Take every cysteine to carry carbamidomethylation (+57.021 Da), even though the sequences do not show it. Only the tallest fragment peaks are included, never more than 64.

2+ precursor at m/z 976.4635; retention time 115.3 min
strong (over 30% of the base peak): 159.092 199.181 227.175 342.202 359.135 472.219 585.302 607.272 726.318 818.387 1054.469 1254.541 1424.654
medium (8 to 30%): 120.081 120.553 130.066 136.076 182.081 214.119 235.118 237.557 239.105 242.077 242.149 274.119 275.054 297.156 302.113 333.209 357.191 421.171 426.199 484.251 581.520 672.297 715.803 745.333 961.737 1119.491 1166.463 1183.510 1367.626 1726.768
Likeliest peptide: LIDWGLAEFYHPAQEY
How sure: confident
PTMs: none
Chemical formula: C94H126N20O26
Error: -1.4 ppm
Explained intensity: 73%
Backbone bonds with an ion: 9 of 15
Taxon: Homo sapiens
Neutral mass: 1950.912 Da
Cleavage: one end was not made by the enzyme
Order taken from the database: F9-H11, P12-E15
Fragment assignments:
| m/z | ion |
|---|---|
| 120.08 | imm. F |
| 136.08 | imm. Y |
| 159.09 | imm. W |
| 182.08 | y1 |
| 199.18 | a2 |
| 227.18 | b2 |
| 235.12 | int. HP |
| 242.15 | int. GLA |
| 274.12 | int. DW-CO |
| 297.16 | int. PAQ |
| 302.11 | int. DW |
| 342.20 | b3 |
| 357.19 | int. WGL |
| 359.14 | int. DWG |
| 421.17 | y3-H2O |
| 426.20 | int. PAQE |
| 472.22 | int. IDWG |
| 585.30 | b5 |
| 607.27 | y5 |
| 726.32 | y6-H2O |
| 1054.47 | y8 |
| 1183.51 | y9 |
| 1254.54 | y10 |
| 1367.63 | y11 |
| 1424.65 | y12 |

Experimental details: Biological source: Homo sapiens. Experimental condition: strain: SMS-CTR; material: rhabdomyosarcoma cell line; genotype: HRAS Q61K mutant; extract: multiplexed kinase inhibitor bead enrichment. The peptides result from digestion with trypsin. The spectra come from Q Exactive HF, and fragmentation was by HCD.